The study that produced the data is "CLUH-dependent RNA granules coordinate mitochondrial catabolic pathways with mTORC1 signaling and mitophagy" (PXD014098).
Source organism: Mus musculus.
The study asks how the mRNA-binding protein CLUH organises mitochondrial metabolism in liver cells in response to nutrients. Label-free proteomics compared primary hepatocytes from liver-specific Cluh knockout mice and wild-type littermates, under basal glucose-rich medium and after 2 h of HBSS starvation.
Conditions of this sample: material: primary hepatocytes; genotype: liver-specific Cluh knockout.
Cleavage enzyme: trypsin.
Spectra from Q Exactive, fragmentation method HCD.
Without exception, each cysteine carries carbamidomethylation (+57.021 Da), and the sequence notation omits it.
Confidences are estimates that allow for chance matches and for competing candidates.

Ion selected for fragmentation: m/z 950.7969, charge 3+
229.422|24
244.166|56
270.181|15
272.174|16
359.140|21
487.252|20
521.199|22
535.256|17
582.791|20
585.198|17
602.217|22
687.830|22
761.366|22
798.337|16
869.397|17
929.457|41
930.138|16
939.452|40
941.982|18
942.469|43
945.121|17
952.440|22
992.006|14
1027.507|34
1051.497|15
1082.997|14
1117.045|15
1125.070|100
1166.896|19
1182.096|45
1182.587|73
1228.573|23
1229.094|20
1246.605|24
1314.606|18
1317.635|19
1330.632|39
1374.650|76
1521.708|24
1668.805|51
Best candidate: GPGM[+15.9949]ENPVAVTIFFGANDSSLKDENPK
Conf.: confident
Other candidates: none found
Modified residues: oxidation on M4; Formula: C124H192N32O43S; Error: +5.2 ppm; Backbone bonds with an ion: 13 of 26; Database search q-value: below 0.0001; Observed mass: 2849.369 Da; Order taken from the database: G1-M4, P7-V8, V10-I12, N17-K22, E24-N25, P26-K27
What each peak is:
* 244.166 = y2
* 270.181 = internal VAV
* 359.140 = b4
* 487.252 = y4
* 585.198 = b6-NH3
* 602.217 = b6
* 687.830 = y13 2+
* 761.366 = y14 2+
* 798.337 = b8
* 869.397 = b9
* 929.457 = p-CH4SO 3+
* 945.121 = p-NH3 3+
* 1051.497 = b11-H2O
* 1125.070 = b22 2+
* 1182.096 = y22 2+
* 1182.587 = b12
* 1228.573 = y11-H2O
* 1246.605 = y11
* 1317.635 = y12
* 1374.650 = y13
* 1521.708 = y14
* 1668.805 = y15